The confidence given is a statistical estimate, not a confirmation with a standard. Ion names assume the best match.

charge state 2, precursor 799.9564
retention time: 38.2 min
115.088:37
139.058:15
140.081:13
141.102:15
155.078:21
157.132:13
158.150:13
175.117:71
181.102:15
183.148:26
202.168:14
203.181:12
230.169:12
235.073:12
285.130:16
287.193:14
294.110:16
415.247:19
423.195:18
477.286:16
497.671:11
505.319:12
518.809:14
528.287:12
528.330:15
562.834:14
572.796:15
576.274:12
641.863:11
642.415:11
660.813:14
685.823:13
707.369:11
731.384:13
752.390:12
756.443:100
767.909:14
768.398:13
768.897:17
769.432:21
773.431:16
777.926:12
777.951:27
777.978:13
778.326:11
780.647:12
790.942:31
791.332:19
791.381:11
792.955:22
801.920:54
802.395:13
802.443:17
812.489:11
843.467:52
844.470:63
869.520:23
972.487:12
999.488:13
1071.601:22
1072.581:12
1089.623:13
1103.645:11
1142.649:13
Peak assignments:
y1 175.117
whole tag 230.169
b1 287.193
b2 415.247
y5 528.287
b3 528.330
b5 756.443
precursor-H2O^2 790.942
y8 843.467
b6 869.520
b8 1071.601
b9 1142.649
Peptide call: [+229.1629]-GQLLDLTTAPQGR (prob. 0.99)
Modifications: a TMT 6/10/11-plex tag on the N-terminus | Theoretical neutral mass: 1597.8991 Da | Matched intensity: 31% | Cleavages seen: 8 of 12 | Specificity: one end was not made by the enzyme | Residues the ladder does not order: L4-D5, P10-G12

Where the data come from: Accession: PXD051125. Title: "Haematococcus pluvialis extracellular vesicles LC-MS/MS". Sample conditions: organism: Haematococcus pluvialis; material: extracellular vesicles from culture medium; treatment: high light (350 µmol/m2/s) and sodium acetate (45 mM) stress; extract: exosome protein extraction kit, tryptic peptides; method: TMT labelling, HPLC fractionation, LC-MS/MS. Protein digestion was performed with trypsin.